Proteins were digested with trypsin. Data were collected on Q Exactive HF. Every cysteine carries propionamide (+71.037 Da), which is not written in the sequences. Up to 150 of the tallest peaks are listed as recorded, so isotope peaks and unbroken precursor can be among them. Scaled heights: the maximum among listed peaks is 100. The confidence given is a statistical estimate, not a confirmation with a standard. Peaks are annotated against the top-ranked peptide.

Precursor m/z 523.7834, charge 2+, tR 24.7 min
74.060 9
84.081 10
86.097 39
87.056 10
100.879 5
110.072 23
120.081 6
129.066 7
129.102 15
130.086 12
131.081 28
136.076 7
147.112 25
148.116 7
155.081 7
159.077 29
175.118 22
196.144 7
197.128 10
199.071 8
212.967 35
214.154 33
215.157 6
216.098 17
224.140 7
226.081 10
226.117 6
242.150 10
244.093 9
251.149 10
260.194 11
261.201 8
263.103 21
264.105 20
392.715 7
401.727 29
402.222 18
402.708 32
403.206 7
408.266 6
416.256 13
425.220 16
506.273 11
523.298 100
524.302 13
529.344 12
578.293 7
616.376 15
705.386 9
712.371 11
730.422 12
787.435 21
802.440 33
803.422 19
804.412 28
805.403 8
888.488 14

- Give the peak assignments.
  175.118 is y1, 416.256 is y3, 529.344 is y4, 616.376 is y5, 730.422 is y6, 787.435 is y7, 888.488 is y8, 159.077 is b2, 131.081 is a2, 74.060 is imm(T), 86.097 is imm(L/I), 87.056 is imm(N)

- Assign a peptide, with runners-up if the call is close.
  SATGNSILQR
Posterior probability: 99%

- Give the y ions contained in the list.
  y1, y3, y4, y5, y6, y7 and y8.

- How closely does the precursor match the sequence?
  Expected m/z 523.7831; deviation +0.6 ppm.

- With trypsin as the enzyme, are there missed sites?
  No missed sites.